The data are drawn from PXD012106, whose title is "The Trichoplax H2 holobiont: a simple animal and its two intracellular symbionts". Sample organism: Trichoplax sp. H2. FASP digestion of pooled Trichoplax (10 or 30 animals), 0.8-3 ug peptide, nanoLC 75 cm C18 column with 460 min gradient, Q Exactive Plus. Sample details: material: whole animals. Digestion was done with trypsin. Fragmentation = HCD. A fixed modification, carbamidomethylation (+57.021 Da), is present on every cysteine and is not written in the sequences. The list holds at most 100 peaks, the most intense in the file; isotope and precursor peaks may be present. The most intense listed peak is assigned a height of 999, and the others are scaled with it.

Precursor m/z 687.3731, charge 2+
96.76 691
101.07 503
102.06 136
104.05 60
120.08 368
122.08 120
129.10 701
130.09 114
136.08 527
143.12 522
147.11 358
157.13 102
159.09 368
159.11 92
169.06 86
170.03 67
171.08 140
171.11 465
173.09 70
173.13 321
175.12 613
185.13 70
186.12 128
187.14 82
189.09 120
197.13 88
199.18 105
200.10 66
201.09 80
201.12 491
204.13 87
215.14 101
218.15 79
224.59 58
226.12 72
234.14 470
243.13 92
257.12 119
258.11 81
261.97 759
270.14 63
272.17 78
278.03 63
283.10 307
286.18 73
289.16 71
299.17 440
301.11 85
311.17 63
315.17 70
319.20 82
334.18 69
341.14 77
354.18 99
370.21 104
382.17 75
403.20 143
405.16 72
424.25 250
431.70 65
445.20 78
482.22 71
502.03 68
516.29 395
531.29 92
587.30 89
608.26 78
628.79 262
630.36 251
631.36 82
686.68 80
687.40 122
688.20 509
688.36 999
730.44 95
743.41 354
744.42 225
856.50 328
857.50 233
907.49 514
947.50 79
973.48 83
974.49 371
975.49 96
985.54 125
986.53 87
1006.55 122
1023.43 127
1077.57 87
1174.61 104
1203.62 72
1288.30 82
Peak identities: 175.12 (y1 +R) | 289.16 (y2 +N) | 403.20 (y3 +N) | 516.29 (y4 +L) | 743.41 (y6 +NL) | 856.50 (y7 +I) | 985.54 (y8 +E) | 201.12 (b2 +LS) | 270.14 (b3-H2O) | 173.13 (a2) | 102.06 (E immonium) | 857.50 (y7 isotope)
Interpretation: LSSTEINLLNNR
Probability correct: 99%
Other contenders: -
Molecular formula: C57H100N18O21
Error: +0.4 ppm
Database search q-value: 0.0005
Source protein: Cytochrome P450 10 (TRIADDRAFT_56952, B3RX08)
Residues the ladder does not order: L1-S2, S3-T4, N7-L8